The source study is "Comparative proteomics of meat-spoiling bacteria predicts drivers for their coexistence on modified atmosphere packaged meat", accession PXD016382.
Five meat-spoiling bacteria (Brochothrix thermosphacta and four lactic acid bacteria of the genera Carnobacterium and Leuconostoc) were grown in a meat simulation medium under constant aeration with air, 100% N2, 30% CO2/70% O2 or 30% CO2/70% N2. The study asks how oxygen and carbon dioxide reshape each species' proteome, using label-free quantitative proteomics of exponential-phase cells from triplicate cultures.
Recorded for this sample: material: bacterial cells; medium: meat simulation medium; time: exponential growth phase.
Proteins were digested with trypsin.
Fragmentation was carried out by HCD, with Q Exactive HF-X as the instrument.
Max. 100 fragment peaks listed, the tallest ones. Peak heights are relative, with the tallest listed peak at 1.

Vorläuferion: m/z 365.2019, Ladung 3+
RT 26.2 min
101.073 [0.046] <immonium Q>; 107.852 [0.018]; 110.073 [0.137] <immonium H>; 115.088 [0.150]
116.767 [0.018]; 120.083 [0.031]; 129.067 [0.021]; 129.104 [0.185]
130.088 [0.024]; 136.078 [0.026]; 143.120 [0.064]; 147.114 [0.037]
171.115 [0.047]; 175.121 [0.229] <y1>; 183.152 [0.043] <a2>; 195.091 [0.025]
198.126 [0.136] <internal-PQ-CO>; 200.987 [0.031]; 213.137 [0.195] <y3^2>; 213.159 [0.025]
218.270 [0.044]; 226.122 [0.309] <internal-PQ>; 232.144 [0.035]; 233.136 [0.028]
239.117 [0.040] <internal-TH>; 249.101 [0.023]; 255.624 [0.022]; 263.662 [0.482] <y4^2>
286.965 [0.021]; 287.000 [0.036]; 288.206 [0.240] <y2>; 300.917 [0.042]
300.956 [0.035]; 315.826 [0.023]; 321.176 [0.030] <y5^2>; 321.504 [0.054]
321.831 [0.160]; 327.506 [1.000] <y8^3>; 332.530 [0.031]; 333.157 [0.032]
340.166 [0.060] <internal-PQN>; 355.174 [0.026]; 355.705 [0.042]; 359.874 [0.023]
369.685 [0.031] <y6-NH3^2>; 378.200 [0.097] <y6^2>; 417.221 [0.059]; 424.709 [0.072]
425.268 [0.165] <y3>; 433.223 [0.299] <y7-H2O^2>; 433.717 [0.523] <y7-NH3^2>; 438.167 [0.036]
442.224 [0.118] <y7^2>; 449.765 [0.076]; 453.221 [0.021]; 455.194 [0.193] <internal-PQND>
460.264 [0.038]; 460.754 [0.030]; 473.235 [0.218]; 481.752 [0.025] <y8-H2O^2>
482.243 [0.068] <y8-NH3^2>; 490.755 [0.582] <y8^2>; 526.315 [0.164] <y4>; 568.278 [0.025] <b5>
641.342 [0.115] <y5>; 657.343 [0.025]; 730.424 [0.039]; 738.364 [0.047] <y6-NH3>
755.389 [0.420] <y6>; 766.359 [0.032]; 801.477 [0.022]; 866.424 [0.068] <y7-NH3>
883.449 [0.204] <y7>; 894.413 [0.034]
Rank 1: IPQNDTHIR
Confidence in the match: confident, 99%
Mods: none | Chemical formula: C46H76N16O15 | Monoisotopic mass: 1092.5676 Da | Error: +14.8 ppm | Observed mass: 1092.584 Da